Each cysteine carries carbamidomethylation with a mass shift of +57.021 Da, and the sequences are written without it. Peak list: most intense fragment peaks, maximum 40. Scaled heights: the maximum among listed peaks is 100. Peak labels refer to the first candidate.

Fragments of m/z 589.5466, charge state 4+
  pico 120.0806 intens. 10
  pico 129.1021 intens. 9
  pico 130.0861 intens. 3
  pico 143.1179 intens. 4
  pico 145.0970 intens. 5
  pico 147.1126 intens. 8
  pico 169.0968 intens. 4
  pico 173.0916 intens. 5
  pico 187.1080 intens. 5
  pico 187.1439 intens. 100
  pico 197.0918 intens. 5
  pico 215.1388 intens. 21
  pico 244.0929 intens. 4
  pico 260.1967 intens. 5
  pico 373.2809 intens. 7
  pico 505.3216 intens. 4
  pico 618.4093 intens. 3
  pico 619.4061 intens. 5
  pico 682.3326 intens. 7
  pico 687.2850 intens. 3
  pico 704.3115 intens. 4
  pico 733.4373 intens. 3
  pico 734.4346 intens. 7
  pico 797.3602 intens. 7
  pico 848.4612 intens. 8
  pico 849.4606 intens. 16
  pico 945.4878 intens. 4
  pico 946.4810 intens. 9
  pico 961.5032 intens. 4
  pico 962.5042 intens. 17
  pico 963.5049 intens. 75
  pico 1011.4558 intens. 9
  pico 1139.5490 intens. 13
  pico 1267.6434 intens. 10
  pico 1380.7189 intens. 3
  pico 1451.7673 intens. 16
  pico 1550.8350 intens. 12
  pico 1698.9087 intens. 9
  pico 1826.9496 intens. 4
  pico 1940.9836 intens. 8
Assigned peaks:
* 120.0806 = imm F
* 187.1080 = a2
* 197.0918 = b2-H2O
* 682.3326 = y5
* 797.3602 = y6
* 849.4606 = y14 2+
* 1011.4558 = y8
* 1139.5490 = y9
* 1267.6434 = y10
* 1380.7189 = y11
* 1451.7673 = y12
* 1550.8350 = y13
* 1826.9496 = y15
* 1940.9836 = y16
Shortlist: {"[Acetyl]-ATAENEFVALKKDVDCAYLR": 0.70}
Neutral mass: 2354.157 Da

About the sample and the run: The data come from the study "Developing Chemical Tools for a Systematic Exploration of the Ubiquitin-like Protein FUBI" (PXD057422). Material from Homo sapiens was analysed. Proteins were cut into peptides with trypsin. Acquired on Orbitrap Exploris 480. Charge deconvolution was applied to those fragments whose charge was readable.